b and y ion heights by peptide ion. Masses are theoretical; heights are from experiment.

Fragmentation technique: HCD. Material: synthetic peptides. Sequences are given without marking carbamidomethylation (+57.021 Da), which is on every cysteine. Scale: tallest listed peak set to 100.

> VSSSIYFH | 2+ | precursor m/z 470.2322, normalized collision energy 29
(156.08) 100 y1
(187.11) 45 b2
(290.15) 5 y4^2+
(303.15) 72 y2
(466.21) 56 y3
(579.29) 28 y4
(666.32) 28 y5
(753.36) 76 y6
(840.39) 85 y7

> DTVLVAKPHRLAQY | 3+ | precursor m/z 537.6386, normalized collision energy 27
(182.08) 3 y1
(217.08) 20 b2
(310.14) 1 y2
(316.15) 10 b3
(429.23) 5 b4
(442.74) 5 y7^2+
(506.79) 5 y8^2+
(542.31) 20 y9^2+
(591.84) 55 y10^2+
(648.38) 100 y11^2+
(650.36) 1 y5
(697.92) 47 y12^2+
(715.42) 3 b13^2+
(787.42) 1 y6
(884.47) 19 y7
(1083.61) 1 y9

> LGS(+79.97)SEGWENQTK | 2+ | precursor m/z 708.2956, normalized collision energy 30
(147.11) 15 y1
(171.11) 10 b2
(248.16) 20 y2
(338.11) 15 b3
(376.22) 7 y3
(490.26) 32 y4
(554.19) 3 b5
(619.30) 46 y5
(805.38) 32 y6
(862.41) 100 y7
(991.45) 28 y8
(1078.48) 16 y9
(1245.48) 3 y10
(1302.50) 4 y11

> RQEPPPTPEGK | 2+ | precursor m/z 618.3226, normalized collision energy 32
(147.11) 8 y1
(204.13) 60 y2
(285.17) 4 b2
(304.66) 8 b5^2+
(333.18) 4 y3
(414.21) 56 b3
(430.23) 100 y4
(511.26) 16 b4
(608.32) 8 b5
(628.33) 8 y6
(725.38) 12 y7
(806.42) 92 b7
(822.44) 28 y8
(1032.51) 28 b9
(1089.53) 8 b10

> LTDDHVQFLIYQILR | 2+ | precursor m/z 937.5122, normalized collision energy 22
(175.12) 22 y1
(288.20) 12 y2
(401.29) 13 y3
(529.35) 15 y4
(582.25) 43 b5
(681.32) 99 b6
(692.41) 58 y5
(715.42) 59 y11^2+
(772.93) 39 y12^2+
(805.49) 37 y6
(809.38) 44 b7
(830.45) 22 y13^2+
(880.97) 15 y14^2+
(918.58) 37 y7
(956.45) 26 b8
(1065.65) 44 y8
(1069.53) 27 b9
(1182.62) 45 b10
(1193.70) 100 y9
(1292.77) 34 y10
(1345.68) 10 b11
(1699.91) 10 b14

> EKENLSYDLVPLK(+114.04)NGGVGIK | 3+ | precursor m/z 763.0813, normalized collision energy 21
(147.11) 1 y1
(317.22) 2 y3
(387.19) 1 b3
(443.76) 1 y8^2+
(490.22) 2 b8^2+
(530.33) 1 y6
(546.76) 8 b9^2+
(548.83) 100 y10^2+
(596.30) 8 b10^2+
(598.36) 4 y11^2+
(614.31) 1 b5
(644.37) 4 y7
(644.82) 1 b11^2+
(654.90) 2 y12^2+
(701.35) 1 b6
(793.95) 1 y14^2+
(822.44) 2 b13^2+
(837.46) 4 y15^2+
(879.46) 1 b14^2+
(886.51) 4 y8
(894.01) 1 y16^2+
(951.03) 2 y17^2+
(979.44) 6 b8
(999.59) 2 y9
(1015.55) 5 y18^2+
(1071.07) 1 b19^2+
(1092.52) 13 b9
(1096.65) 43 y10
(1191.59) 26 b10

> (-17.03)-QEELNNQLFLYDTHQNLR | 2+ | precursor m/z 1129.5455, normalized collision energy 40
(175.12) 40 y1
(241.08) 48 b2
(288.20) 11 y2
(370.12) 64 b3
(402.25) 19 y3
(483.21) 22 b4
(530.30) 23 y4
(597.25) 10 b5
(667.36) 23 y5
(711.29) 15 b6
(768.41) 100 y6
(839.35) 17 b7
(883.44) 27 y7
(952.44) 5 b8
(1046.50) 41 y8
(1159.59) 33 y9
(1306.65) 40 y10
(1419.74) 15 y11
(1547.80) 4 y12

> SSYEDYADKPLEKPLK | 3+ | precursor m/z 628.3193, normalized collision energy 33
(147.11) 25 y1
(175.07) 47 b2
(260.20) 9 y2
(338.13) 7 b3
(357.25) 80 y3
(412.77) 15 y7^2+
(467.18) 3 b4
(476.81) 19 y8^2+
(485.34) 31 y4
(534.33) 5 y9^2+
(569.85) 18 y10^2+
(582.20) 3 b5
(614.39) 11 y5
(651.38) 41 y11^2+
(708.89) 59 y12^2+
(727.47) 9 y6
(773.41) 62 y13^2+
(824.52) 100 y7
(854.94) 54 y14^2+
(898.46) 9 y15^2+
(952.62) 18 y8
(1067.65) 17 y9
(1138.68) 11 y10

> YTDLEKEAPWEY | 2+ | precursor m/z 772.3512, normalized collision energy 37
(182.08) 99 y1
(265.12) 46 b2
(311.12) 7 y2
(380.15) 100 b3
(440.21) 16 b7^2+
(461.72) 1 y7^2+
(493.23) 14 b4
(497.20) 8 y3
(524.25) 5 b9^2+
(594.26) 42 y4
(622.27) 22 b5
(665.29) 10 y5
(750.37) 8 b6
(879.41) 29 b7
(922.43) 14 y7
(950.45) 48 b8
(1047.50) 6 b9
(1051.47) 2 y8
(1233.58) 5 b10
(1279.58) 2 y10

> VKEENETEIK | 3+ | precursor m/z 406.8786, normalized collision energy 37
(147.11) 100 y1
(228.17) 12 b2
(260.20) 81 y2
(357.21) 14 b3
(389.24) 17 y3
(486.26) 12 b4
(490.29) 34 y4
(560.28) 2 y9^2+
(600.30) 5 b5
(619.33) 9 y5
(733.37) 3 y6
(862.42) 4 y7
(991.46) 3 y8

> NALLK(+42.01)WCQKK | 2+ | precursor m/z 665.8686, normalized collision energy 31
(147.11) 13 y1
(186.09) 63 b2
(275.21) 12 y2
(299.17) 100 b3
(403.27) 10 y3
(412.26) 16 b4
(460.24) 16 y6^2+
(516.79) 31 y7^2+
(563.30) 33 y4
(573.33) 61 y8^2+
(582.36) 9 b5
(608.85) 24 y9^2+
(749.38) 73 y5
(768.44) 4 b6
(919.48) 89 y6
(928.47) 2 b7
(1032.57) 91 y7
(1056.53) 1 b8
(1145.65) 36 y8
(1216.69) 1 y9

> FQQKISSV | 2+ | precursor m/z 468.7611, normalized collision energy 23
(118.09) 12 y1
(205.12) 21 y2
(276.13) 64 b2
(292.15) 8 y3
(395.23) 19 y7^2+
(404.19) 7 b3
(405.23) 1 y4
(410.22) 7 b7^2+
(532.29) 3 b4
(533.33) 18 y5
(645.37) 17 b5
(661.39) 100 y6
(732.40) 16 b6
(789.45) 9 y7
(819.44) 10 b7

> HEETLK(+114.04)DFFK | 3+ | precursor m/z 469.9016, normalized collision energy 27
(147.11) 35 y1
(249.10) 2 b4^2+
(267.11) 24 b2
(294.18) 30 y2
(396.15) 16 b3
(399.71) 19 y5^2+
(426.71) 9 b6^2+
(441.25) 33 y3
(484.23) 7 b7^2+
(497.20) 76 b4
(506.78) 2 y7^2+
(556.28) 100 y4
(557.76) 5 b8^2+
(610.28) 44 b5
(631.30) 3 b9^2+
(798.41) 57 y5
(852.42) 3 b6
(911.50) 6 y6
(967.45) 4 b7